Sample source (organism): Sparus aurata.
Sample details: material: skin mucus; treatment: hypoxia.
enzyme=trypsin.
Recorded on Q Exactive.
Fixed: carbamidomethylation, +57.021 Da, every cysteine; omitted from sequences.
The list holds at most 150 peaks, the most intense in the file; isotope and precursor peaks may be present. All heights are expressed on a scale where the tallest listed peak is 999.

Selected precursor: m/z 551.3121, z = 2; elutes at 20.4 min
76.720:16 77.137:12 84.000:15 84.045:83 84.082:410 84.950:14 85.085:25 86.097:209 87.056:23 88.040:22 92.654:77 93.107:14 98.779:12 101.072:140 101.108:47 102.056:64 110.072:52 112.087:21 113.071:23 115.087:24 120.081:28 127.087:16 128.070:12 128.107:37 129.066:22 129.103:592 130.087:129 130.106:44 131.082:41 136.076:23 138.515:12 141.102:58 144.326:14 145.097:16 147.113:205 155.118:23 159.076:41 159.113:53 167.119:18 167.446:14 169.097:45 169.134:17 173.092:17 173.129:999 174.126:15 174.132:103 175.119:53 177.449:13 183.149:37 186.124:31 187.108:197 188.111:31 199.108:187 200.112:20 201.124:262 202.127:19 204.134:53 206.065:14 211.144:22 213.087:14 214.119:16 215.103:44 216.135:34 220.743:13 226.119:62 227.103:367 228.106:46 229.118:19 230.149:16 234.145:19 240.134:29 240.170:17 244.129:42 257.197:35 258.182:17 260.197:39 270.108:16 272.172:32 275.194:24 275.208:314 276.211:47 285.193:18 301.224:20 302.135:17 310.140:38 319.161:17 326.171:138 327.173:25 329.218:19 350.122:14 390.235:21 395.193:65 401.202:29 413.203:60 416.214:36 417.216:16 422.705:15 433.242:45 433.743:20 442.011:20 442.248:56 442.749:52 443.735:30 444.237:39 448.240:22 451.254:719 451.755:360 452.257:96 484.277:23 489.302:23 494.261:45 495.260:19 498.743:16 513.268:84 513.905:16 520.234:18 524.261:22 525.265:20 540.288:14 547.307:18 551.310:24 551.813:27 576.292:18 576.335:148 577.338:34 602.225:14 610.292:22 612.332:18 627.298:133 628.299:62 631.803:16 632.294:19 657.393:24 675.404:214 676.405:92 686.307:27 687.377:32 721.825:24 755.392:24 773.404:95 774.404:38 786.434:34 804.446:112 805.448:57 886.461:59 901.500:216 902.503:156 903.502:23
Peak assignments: 84.05 Imm-E-H2O, 84.08 Imm-K-NH3, 85.09 Imm-K-NH3+i, 88.04 Imm-D, 101.11 Imm-K, 102.06 Imm-E, 129.10 y1-H2O, 130.09 y1-NH3, 130.11 y1-H2O+i, 147.11 y1, 159.11 int. VS-CO, 169.10 int. VS-H2O, 173.13 a2, 174.13 a2+i, 187.11 int. VS, 188.11 int. VS+i, 199.11 int. PE-CO, 200.11 int. PE-CO+i, 201.12 b2, 202.13 b2+i, 215.10 int. VD, 216.14 int. DK-CO, 227.10 int. PE, 228.11 int. PE+i, 229.12 int. EV, 244.13 int. DK, 257.20 y2-H2O, 258.18 y2-NH3, 275.21 y2, 276.21 y2+i, 302.14 int. SVD, 326.17 int. VPE, 327.17 int. VPE+i, 390.24 y3, 401.20 int. VSVD, 413.20 int. PEVS, 442.25 y8-H2O²⁺, 442.75 y8-H2O²⁺+i, 451.25 y8²⁺, 451.76 y8²⁺+i, 452.26 y8²⁺+2i, 489.30 y4, 551.31 precursor²⁺, 551.81 precursor²⁺+i, 576.34 y5, 577.34 y5+i, 627.30 int. PEVSVD, 628.30 int. PEVSVD+i, 657.39 y6-H2O, 675.40 y6, 676.41 y6+i, 786.43 y7-H2O, 804.45 y7, 805.45 y7+i, 901.50 y8, 902.50 y8+i, 903.50 y8+2i
Candidate: TVPEVSVDKK, very strong, 99%
Error: +1.7 ppm
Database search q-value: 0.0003
Species: Sparus aurata
Precursor neutral mass: 1100.610 Da